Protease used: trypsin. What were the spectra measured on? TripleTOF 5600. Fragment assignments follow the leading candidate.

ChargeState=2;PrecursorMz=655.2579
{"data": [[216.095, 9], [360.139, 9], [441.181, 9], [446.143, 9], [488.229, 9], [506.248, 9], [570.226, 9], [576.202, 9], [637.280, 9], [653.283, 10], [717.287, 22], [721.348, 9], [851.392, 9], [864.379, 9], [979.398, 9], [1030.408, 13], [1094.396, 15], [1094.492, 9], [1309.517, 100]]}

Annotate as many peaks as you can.
b2 (216.095); y3 (441.181); b4 (446.143); y4 (570.226); b5-NH3 (576.202); y5 (717.287); y6 (864.379); y7 (979.398); y8-CH4SO (1030.408); y8 (1094.396)

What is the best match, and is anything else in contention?
  TNDDFFEM(+15.99)M(+15.99)K (confident, 99%)

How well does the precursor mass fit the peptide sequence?
That is an error of +0.8 ppm, since the calculated m/z is 655.2574.